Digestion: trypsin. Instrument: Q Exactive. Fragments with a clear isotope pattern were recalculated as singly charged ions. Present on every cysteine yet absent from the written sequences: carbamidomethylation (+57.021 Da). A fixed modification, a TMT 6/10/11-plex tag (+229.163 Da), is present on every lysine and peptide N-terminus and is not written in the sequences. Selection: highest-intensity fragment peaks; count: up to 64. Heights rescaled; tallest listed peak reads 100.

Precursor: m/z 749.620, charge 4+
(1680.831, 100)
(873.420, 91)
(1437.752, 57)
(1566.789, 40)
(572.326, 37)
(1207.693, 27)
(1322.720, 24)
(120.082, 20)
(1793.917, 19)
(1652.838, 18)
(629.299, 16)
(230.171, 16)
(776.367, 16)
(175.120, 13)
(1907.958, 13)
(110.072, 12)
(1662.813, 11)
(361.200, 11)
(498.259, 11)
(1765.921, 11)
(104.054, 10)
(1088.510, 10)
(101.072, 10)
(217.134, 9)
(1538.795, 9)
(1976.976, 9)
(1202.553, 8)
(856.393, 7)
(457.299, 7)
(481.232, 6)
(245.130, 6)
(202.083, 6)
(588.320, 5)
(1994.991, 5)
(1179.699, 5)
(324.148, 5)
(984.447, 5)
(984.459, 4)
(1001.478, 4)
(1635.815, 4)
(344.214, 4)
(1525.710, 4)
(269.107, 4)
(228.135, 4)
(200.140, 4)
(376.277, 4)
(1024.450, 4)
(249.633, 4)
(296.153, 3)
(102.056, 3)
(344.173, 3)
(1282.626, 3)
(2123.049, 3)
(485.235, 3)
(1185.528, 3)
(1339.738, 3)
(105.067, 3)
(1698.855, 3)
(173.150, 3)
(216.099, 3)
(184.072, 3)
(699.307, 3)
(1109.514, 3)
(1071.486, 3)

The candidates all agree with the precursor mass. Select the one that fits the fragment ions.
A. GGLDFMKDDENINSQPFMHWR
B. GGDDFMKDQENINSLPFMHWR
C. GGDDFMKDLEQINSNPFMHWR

Option A.

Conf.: 99%
Marked peaks: 175.120 -> y1; 361.200 -> y2; 498.259 -> y3; 249.633 -> y3^2; 629.299 -> y4; 776.367 -> y5; 873.420 -> y6; 1001.478 -> y7; 1088.510 -> y8; 1202.553 -> y9; 344.214 -> b2; 457.299 -> b3; 572.326 -> b4; 1207.693 -> b7; 1322.720 -> b8; 1437.752 -> b9; 1566.789 -> b10; 1680.831 -> b11; 1793.917 -> b12; 1907.958 -> b13; 1994.991 -> b14; 2123.049 -> b15; 344.173 -> y2-NH3; 481.232 -> y3-NH3; 856.393 -> y6-NH3; 984.447 -> y7-NH3; 1071.486 -> y8-NH3; 1185.528 -> y9-NH3; 1662.813 -> b11-H2O; 1976.976 -> b14-H2O; 1179.699 -> a7; 1538.795 -> a10; 1652.838 -> a11; 1765.921 -> a12; 184.072 -> internal NS-H2O; 200.140 -> internal NI-CO; 202.083 -> internal NS; 216.099 -> internal SQ; 217.134 -> internal PF-CO; 228.135 -> internal NI; 245.130 -> internal PF; 269.107 -> internal MH; 296.153 -> internal HW-CO; 324.148 -> internal HW; 588.320 -> internal KDD; 699.307 -> internal PFMHW; 101.072 -> Q immonium; 102.056 -> E immonium; 104.054 -> M immonium; 110.072 -> H immonium; 120.082 -> F immonium; 230.171 -> whole tag